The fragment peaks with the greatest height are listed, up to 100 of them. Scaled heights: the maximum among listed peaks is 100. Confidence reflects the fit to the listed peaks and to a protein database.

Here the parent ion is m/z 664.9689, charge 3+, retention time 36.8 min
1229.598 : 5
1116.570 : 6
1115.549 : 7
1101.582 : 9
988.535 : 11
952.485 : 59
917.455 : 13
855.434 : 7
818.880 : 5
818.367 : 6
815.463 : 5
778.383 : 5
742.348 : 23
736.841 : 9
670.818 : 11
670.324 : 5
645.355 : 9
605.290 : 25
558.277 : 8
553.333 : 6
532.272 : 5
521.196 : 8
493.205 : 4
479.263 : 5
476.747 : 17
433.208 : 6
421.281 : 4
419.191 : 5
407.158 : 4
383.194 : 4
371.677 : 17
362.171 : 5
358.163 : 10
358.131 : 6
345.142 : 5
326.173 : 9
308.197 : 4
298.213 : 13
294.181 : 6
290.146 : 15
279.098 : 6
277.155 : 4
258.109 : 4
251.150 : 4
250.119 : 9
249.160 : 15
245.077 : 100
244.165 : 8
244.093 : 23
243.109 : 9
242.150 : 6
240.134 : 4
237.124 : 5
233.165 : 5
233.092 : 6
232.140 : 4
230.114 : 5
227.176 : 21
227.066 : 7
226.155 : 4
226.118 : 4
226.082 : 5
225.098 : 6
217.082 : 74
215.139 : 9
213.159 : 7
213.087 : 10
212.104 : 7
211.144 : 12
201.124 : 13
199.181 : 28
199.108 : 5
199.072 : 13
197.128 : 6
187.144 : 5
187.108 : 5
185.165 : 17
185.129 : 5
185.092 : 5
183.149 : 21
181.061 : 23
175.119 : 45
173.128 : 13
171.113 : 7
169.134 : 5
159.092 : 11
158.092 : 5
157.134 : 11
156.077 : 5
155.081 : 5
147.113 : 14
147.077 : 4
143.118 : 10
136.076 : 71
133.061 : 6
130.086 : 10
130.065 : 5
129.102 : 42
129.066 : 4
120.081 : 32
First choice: DELYDQNYPIHSVEDR
Match probability: 0.99
Other contenders: nothing close
Modified residues: none; Share of listed intensity explained: 53%; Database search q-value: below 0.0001; Protein's organism: Mus musculus; Precursor neutral mass: 1991.885 Da; Cleavage: one end was not made by the enzyme
Ions assigned:
ion	m/z
y1	175.119
y2	290.146
y3	419.191
y5	605.290
y6	742.348
y6²⁺	371.677
y7	855.434
y8	952.485
y8²⁺	476.747
y9	1115.549
y9²⁺	558.277
y10	1229.598
y12²⁺	736.841
y13²⁺	818.367
b2	245.077
b3	358.163
y1-NH3	158.092
y11-H2O²⁺	670.324
y11-NH3²⁺	670.818
b2-H2O	227.066
a2	217.082
internal PI-CO	183.149
internal SV	187.108
internal PI	211.144
internal HS	225.098
internal QN	243.109
internal DQ	244.093
internal LY-CO	249.160
internal IH	251.150
internal LY	277.155
internal YD	279.098
internal YDQ	407.158
internal YDQN	521.196
imm Y	136.076

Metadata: The sample under study is from Mus musculus. The sample: material: kidney mitochondrial membranes; genotype: wild type; health: healthy; time: age 4-5 weeks. Protein cleavage by trypsin. Spectra were acquired by HCD fragmentation; the instrument was Q Exactive HF.